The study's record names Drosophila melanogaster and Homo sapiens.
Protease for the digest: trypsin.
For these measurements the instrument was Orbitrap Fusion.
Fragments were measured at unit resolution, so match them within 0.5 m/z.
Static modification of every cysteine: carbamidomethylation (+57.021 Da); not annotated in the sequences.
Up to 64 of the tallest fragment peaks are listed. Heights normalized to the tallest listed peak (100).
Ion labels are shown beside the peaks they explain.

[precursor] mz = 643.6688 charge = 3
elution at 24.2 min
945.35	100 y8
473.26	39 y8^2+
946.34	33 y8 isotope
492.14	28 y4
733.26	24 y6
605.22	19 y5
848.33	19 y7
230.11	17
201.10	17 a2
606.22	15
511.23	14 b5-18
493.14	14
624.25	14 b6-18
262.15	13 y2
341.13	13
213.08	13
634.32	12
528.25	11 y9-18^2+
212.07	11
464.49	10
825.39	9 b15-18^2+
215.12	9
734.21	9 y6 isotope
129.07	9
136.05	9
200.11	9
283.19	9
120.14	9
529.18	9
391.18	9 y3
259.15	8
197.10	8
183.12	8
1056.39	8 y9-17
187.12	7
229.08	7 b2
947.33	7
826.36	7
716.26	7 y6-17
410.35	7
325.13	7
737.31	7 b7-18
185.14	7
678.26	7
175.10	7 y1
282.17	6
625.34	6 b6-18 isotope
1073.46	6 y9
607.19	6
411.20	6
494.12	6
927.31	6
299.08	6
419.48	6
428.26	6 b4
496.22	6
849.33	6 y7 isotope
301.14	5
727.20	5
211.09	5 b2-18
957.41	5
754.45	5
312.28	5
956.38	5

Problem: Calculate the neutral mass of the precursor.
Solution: In daltons, 1927.985, from (m/z − 1.00728) × 3.

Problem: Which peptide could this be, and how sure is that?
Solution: EVAQTILTQPDQLTESR
How sure: very strong

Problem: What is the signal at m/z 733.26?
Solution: Ion y6 is the peak at m/z 733.26: the last 6 residues (QLTESR), charge 1+.

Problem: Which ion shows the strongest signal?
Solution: The peak at m/z 945.35 is the ion y8, which here means the last 8 residues (PDQLTESR), charge 1+.

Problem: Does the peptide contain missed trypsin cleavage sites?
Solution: Missed cleavages: none.

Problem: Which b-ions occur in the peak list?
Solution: b2 and b4.